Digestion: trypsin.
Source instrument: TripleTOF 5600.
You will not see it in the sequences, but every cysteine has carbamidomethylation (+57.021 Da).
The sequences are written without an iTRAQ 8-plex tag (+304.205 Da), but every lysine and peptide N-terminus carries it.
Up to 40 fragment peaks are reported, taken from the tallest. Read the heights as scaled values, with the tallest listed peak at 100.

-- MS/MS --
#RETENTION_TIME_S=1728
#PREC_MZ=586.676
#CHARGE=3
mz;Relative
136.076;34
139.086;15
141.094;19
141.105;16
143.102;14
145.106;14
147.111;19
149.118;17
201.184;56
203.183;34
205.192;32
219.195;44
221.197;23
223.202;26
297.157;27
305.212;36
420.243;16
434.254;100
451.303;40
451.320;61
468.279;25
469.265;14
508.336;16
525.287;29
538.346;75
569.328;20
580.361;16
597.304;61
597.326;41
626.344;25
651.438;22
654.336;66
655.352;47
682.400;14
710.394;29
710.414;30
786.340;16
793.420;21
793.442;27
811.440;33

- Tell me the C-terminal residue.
  Lysine, symbol K.

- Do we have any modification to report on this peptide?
  No, nothing to report.

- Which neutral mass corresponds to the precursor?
  Evaluating 3 × (m/z − 1.00728) gives 1757.006 Da.

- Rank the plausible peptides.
  EYITPAQISK
Chance of being right: 99%
Close rivals: none in contention

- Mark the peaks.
  136.076 is Y immonium, 297.157 is int(PAQ), 305.212 is cleaved tag, 434.254 is b1, 451.320 is y1, 538.346 is y2, 569.328 is a2, 597.326 is b2, 651.438 is y3, 682.400 is a3, 710.394 is b3, 793.442 is b4-H2O, 811.440 is b4

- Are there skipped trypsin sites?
  No, none.